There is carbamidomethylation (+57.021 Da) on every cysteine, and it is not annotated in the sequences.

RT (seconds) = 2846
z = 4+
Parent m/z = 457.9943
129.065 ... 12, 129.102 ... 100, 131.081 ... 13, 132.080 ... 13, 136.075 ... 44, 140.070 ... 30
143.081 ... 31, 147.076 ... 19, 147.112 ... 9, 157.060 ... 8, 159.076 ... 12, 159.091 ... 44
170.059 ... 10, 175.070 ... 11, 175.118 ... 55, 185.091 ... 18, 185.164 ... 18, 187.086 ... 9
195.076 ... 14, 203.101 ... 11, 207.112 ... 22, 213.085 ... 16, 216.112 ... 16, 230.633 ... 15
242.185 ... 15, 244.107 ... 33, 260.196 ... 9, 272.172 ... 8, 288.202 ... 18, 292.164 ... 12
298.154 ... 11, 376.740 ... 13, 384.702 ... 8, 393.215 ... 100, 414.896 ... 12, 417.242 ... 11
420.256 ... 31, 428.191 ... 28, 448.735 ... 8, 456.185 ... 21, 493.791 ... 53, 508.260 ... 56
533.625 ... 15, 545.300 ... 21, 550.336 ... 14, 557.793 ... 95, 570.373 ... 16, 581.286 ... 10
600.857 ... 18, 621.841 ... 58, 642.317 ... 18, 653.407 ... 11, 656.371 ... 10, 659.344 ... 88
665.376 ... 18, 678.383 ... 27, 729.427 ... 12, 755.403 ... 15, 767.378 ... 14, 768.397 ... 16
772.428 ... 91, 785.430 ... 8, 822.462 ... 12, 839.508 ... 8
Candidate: ETGWLKVTEPLDRER (prob. 0.99)
Chemical formula: C80H129N23O26
From protein: Cadherin-1 (CDH1, P12830)
Protein positions: 210-224
Organism: Homo sapiens
Neutral mass: 1827.948 Da
Residues whose order the peaks leave open: E1-T2, G3-W4, T8-E9, P10-D12, R13-E14
Peak assignments: 159.09: immonium W | 175.12: y1 | 203.10: a2 | 213.09: b2-H2O | 230.63: y3++ | 384.70: y6-NH3++ | 393.22: y6++ | 414.90: y10+++ | 448.74: y7-H2O++ | 456.19: b4-H2O | 508.26: y8++ | 533.63: y13+++ | 557.79: y9++ | 621.84: y10++ | 678.38: y11++ | 768.40: y6-NH3 | 785.43: y6

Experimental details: organism=Homo sapiens. Sample conditions: material: urine; method: MStern blot, Q Exactive, 75 min gradient, DDA. The proteins underwent trypsin digestion. Fragmentation = HCD.